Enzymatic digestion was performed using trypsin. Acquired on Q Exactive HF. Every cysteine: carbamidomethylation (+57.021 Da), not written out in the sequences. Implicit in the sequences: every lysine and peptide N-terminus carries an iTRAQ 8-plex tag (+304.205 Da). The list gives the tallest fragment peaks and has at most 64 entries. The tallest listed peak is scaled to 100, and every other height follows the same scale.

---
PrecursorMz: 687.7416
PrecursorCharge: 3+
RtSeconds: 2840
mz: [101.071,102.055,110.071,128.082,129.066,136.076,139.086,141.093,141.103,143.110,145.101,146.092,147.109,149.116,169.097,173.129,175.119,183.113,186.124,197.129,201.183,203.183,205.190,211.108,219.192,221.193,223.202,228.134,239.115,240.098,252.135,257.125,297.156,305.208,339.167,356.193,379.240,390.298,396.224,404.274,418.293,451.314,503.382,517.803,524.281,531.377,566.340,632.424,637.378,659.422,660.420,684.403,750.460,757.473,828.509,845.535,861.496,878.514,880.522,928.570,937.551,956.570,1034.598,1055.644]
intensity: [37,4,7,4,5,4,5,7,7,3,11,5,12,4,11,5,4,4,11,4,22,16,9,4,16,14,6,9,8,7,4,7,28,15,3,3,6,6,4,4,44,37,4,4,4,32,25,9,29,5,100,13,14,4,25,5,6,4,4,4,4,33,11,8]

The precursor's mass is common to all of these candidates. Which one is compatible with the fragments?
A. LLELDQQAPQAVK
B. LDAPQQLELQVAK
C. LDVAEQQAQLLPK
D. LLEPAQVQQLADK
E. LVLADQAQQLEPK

Final answer: D, LLEPAQVQQLADK. For the b and y ions, the match counts are 4 for A, 2 for B, 2 for C, 12 for D and 2 for E.

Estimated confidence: almost certain, 99%
Peak annotations: 451.314 = y1 +K; 566.340 = y2 +D; 637.378 = y3 +A; 750.460 = y4 +L; 878.514 = y5 +Q; 418.293 = b1 +L; 531.377 = b2 +L; 660.420 = b3 +E; 757.473 = b4 +P; 828.509 = b5 +A; 956.570 = b6 +Q; 1055.644 = b7 +V; 861.496 = y5-NH3; 390.298 = a1; 503.382 = a2; 632.424 = a3; 928.570 = a6; 141.103 = PA-CO internal; 169.097 = PA internal; 228.134 = QV internal; 257.125 = QQ internal; 297.156 = PAQ internal; 356.193 = QVQ internal; 396.224 = PAQV internal; 524.281 = PAQVQ internal; 101.071 = imm Q; 102.055 = imm E; 305.208 = tag ion